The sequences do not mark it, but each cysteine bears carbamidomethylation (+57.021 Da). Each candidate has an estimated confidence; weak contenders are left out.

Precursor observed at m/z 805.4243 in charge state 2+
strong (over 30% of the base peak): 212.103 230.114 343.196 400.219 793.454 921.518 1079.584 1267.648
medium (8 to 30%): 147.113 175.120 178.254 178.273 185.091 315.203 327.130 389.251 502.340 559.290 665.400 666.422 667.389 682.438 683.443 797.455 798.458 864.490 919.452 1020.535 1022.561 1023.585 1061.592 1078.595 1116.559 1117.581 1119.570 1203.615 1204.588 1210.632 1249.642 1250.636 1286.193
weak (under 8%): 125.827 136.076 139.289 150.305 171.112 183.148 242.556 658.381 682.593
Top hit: (+43.01)-SVIGMGTGAGAYILTR (very likely, 90%)
PTMs: carbamylation on the N-terminus; Molecular formula: C69H116N20O22S; Monoisotopic mass: 1608.8294 Da; Intensity explained: 68%; Source protein: Protein NDRG1 (Ndrg1, Q62433); Protein positions: 133-148; Organism: Mus musculus; Neutral mass: 1608.834 Da; Order not fixed by the main ion series: S1-V2, G10-A11, L14-T15
What each peak is: [(175.120, "y1 +R"), (389.251, "y3 +LT"), (502.340, "y4 +I"), (665.400, "y5 +Y"), (793.454, "y7 +GA"), (864.490, "y8 +A"), (921.518, "y9 +G"), (1022.561, "y10 +T"), (1079.584, "y11 +G"), (1210.632, "y12 +M"), (1267.648, "y13 +G"), (230.114, "b2 +(+43.01)-SV"), (343.196, "b3 +I"), (400.219, "b4 +G"), (1061.592, "y11-H2O"), (1249.642, "y13-H2O"), (1250.636, "y13-NH3"), (212.103, "b2-H2O"), (315.203, "a3"), (171.112, "int(IG)"), (136.076, "imm(Y)")]

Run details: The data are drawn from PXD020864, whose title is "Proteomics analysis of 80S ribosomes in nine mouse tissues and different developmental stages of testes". The sample was obtained from Mus musculus. Recorded for this sample: material: kidney; time: adult; extract: 80S ribosome (monosome) proteins. The digesting enzyme was trypsin. Note that the data were acquired on Orbitrap Fusion Lumos with HCD fragmentation.